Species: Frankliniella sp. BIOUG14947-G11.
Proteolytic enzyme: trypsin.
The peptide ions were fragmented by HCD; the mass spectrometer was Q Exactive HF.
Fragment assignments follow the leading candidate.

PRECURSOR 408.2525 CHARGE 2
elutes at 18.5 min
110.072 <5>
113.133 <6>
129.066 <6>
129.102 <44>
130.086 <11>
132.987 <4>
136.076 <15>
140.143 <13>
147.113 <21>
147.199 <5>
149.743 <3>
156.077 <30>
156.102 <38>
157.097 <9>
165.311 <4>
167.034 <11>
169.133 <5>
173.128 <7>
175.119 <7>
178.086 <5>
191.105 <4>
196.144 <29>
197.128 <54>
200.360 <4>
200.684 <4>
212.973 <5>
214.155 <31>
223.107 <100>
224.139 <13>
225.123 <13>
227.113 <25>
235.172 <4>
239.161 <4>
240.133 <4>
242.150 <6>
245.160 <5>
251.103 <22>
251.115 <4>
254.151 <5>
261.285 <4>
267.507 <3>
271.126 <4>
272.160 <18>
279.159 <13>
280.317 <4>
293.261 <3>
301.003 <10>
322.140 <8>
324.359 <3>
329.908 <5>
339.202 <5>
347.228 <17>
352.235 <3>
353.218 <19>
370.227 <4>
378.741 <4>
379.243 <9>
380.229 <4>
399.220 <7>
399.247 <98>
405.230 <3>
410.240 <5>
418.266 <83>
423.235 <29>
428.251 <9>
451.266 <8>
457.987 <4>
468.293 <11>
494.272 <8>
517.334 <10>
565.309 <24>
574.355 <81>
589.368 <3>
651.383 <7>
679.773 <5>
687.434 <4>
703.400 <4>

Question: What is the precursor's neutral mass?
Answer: The neutral mass is 814.490 Da, from (m/z − 1.00728) × 2.

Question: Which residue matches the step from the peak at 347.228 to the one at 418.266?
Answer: Peak-to-peak difference 71.038; matches alanine (A), residue mass 71.037.

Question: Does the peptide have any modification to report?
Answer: Yes. Modification entry: lactylation on K6.

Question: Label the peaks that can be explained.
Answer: precursor-18(2+) at 399.247 | y3 at 418.266 | y5 at 574.355 | y1-18 at 129.102 | a2 at 214.155 | y1 at 147.113 | y2 at 347.228 | b2-17 at 225.123 | b2-18 at 224.139 | y1-17 at 130.086 | y4 at 517.334 | int. GVAK(lac) at 428.251 | b5-18 at 451.266 | b6-18 at 651.383 | b2 at 242.150 | y6 at 687.434 | b4-18 at 380.229

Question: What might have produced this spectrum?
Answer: QLGVAK(lac)K
Confidence: 0.90
Other possibilities: none found

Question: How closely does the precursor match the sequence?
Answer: Taking 408.2529 as the calculated m/z, the error equals -1.0 ppm.